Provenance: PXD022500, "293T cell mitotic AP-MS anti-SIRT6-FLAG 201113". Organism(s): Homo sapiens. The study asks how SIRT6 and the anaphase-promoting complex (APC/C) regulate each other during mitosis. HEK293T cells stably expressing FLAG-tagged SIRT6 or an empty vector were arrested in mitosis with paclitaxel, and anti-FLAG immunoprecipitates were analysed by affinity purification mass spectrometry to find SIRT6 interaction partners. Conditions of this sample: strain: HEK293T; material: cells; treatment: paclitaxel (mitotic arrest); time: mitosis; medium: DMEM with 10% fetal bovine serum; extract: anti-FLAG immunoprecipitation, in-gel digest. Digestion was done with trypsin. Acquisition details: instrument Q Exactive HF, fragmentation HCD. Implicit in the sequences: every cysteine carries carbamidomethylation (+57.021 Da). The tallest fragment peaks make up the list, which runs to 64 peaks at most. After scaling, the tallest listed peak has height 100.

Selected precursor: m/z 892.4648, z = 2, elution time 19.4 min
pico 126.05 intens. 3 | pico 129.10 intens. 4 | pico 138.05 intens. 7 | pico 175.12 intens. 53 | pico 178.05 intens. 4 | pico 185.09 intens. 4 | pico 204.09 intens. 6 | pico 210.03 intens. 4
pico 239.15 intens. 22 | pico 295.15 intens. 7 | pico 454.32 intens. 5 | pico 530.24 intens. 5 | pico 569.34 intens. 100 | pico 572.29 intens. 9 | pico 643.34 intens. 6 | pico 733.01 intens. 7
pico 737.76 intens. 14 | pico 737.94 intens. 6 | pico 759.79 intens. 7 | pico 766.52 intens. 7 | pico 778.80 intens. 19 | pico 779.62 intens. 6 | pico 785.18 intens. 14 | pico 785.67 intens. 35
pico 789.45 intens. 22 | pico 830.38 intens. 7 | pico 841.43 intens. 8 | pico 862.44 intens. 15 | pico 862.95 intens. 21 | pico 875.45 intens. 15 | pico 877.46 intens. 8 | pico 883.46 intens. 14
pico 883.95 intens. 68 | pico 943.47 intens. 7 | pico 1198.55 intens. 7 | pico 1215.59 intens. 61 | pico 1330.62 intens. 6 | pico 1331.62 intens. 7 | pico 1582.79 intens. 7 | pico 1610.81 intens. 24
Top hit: VRVVDNSALGNSPYHR (good, 90%)
Modified residues: none | Chemical formula: C76H122N26O24 | Error: +1.4 ppm | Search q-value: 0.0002 | Protein: Large ribosomal subunit protein uL14m (MRPL14, Q6P1L8) | Neutral mass: 1782.915 Da | Stretches of unproven order: V1-V4, N6-A8, G10-S12, P13-H15
Fragment assignments: y1 (175.12), SP internal (185.09), b2-17 (239.15), y2-17 (295.15), b4 (454.32), b5 (569.34), y4 (572.29), y7 (830.38), precursor-18(2+) (883.46), precursor-17(2+) (883.95), y8 (943.47), y11-17 (1198.55), y11 (1215.59), y12 (1330.62), y12 13C (1331.62)